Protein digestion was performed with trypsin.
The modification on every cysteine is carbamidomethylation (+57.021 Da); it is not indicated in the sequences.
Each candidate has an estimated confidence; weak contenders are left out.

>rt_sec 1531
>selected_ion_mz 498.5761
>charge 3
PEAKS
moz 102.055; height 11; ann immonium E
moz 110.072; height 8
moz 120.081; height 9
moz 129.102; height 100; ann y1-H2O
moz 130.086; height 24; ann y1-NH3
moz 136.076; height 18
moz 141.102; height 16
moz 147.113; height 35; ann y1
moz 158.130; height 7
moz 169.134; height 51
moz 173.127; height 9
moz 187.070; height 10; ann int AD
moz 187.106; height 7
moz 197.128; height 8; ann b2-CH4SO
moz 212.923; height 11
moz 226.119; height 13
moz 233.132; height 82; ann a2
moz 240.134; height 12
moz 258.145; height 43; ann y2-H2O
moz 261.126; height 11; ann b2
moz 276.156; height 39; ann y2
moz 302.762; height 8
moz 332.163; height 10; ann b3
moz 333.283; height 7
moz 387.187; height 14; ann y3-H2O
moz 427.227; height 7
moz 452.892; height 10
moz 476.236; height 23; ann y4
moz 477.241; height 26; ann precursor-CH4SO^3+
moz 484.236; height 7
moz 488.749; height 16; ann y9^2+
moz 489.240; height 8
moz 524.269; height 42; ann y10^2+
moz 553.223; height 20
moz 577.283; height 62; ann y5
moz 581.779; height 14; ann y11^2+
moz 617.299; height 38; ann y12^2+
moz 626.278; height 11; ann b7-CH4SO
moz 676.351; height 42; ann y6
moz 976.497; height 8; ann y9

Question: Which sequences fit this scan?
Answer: M(ox)IADAGDKVTAEEK
Probability: 99%

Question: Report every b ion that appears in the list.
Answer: b2 and b3.

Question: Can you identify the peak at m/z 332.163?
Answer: Peak at m/z 332.163, assigned b3: the first 3 residues (MIA), charge 1+.

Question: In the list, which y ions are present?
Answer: y1, y2, y4, y5, y6, y9, y10, y11 and y12.

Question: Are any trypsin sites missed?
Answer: The enzyme failed to cut after K8, giving a count of 1.